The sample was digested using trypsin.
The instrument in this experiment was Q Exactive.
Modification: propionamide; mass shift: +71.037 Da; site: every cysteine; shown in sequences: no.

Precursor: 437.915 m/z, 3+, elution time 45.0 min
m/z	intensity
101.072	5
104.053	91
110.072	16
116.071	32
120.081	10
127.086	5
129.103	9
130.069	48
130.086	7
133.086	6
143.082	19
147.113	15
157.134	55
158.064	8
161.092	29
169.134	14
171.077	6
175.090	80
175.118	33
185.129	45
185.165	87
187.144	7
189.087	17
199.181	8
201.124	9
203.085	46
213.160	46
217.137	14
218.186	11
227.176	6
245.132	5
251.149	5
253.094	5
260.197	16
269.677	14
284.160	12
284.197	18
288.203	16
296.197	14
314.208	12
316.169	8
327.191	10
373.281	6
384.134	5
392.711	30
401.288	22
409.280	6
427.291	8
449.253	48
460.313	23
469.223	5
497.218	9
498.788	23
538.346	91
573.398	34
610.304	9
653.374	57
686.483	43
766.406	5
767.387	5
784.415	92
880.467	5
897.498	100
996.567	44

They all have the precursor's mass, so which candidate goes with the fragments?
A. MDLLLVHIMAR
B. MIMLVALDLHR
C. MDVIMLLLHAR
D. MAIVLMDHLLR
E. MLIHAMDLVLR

D, namely MAIVLMDHLLR.

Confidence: 99%
What each peak is:
897.498: y7
784.415: y6
104.053: immonium M
538.346: y4
185.165: IV-CO internal
175.090: a2
653.374: y5
157.134: AI-CO internal
449.253: y7++
213.160: IV internal
203.085: b2
185.129: AI internal
996.567: y8
175.118: y1
392.711: y6++
498.788: y8++
401.288: y3
284.197: AIV internal
288.203: y2
110.072: immonium H
269.677: y4++
217.137: LM-CO internal
327.191: y5++
497.218: LMDH internal
316.169: b3
199.181: LL-CO internal
227.176: LL internal
384.134: MDH internal
253.094: DH internal
766.406: y6-H2O
251.149: HL internal
880.467: y7-NH3
245.132: LM internal
767.387: y6-NH3